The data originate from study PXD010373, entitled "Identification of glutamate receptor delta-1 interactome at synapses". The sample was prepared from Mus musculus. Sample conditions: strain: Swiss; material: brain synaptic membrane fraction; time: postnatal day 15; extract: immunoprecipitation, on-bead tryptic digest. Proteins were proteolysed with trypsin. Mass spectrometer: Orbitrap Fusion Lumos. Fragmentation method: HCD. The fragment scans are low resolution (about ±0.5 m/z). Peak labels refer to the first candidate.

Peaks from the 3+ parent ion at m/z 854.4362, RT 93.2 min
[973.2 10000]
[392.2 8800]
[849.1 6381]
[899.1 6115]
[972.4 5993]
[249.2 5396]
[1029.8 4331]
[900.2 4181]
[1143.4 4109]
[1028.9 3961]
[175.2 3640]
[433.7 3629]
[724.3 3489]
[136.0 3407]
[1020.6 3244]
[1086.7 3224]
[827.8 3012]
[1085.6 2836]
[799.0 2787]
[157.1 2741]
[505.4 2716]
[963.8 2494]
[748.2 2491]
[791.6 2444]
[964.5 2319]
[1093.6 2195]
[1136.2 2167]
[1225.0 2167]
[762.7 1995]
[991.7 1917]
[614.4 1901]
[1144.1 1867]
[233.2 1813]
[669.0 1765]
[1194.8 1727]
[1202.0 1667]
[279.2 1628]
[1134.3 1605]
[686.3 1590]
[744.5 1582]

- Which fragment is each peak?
  136.0: immonium Y
157.1: y1-H2O+
175.2: y1+
249.2: a2+
392.2: b3+
433.7: y6++ or b7++
505.4: b4+
686.3: y16+++
724.3: y17+++
748.2: y11++
762.7: y18+++
791.6: y12++
899.1: y14++
964.5: y7-NH3+
972.4: y15++
1028.9: y16++
1085.6: y17++
1134.3: y18-H2O++
1143.4: y18++
1225.0: y19++

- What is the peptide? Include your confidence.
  {"LYDLLFTNSPFLRDFMEQRR": 0.99}

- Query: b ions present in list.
  b3 and b4.

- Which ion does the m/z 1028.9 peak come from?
  At m/z 1028.9: y16++, corresponding to the last 16 residues (LFTNSPFLRDFMEQRR), charge 2+.